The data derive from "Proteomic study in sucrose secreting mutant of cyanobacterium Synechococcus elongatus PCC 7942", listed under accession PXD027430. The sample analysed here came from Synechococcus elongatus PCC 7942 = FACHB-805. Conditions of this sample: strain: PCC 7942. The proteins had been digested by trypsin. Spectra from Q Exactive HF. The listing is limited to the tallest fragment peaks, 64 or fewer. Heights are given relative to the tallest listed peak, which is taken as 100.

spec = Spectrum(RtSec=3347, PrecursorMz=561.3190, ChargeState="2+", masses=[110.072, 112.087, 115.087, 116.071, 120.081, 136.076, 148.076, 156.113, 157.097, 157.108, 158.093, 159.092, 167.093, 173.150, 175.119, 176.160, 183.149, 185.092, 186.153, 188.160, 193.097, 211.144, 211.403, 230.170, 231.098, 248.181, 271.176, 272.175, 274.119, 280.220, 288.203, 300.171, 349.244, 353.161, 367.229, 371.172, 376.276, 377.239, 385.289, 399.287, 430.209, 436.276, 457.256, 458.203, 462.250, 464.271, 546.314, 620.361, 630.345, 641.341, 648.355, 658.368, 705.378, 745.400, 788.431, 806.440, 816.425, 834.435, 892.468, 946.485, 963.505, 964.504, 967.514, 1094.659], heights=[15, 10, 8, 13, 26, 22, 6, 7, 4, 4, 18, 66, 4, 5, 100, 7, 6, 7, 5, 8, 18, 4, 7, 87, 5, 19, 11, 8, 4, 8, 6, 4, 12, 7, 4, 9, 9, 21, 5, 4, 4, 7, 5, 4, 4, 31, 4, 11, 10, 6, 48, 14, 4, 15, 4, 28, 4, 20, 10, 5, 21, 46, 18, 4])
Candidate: [TMT6plex]-FSPSWIR
Probability correct: 99%
Also possible: -
PTMs: a TMT 6/10/11-plex tag on the N-terminus; Theoretical neutral mass: 1120.6232 Da; Error: +0.2 ppm; Share of listed intensity explained: 66%; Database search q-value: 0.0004; Taxon: Synechococcus elongatus; Measured neutral mass: 1120.623 Da
Peak assignments: 175.119 (y1), 230.170 (intact tag), 159.092 (Imm-W), 648.355 (b4), 464.271 (b2), 806.440 (a5), 120.081 (Imm-F), 377.239 (b1), 834.435 (b5), 158.093 (y1-NH3), 745.400 (y6), 658.368 (y5), 349.244 (a1), 620.361 (a4), 271.176 (y2-NH3), 112.087 (Imm-R-NH3), 630.345 (b4-H2O), 371.172 (int. PSW), 272.175 (int. WI-CO), 353.161 (int. PSW-H2O), 436.276 (a2), 185.092 (int. SP), 641.341 (y5-NH3), 288.203 (y2), 457.256 (y3-NH3), 816.425 (b5-H2O), 300.171 (int. WI), 157.108 (y1-H2O), 157.097 (int. SP-CO), 274.119 (int. SW), 458.203 (int. SPSW)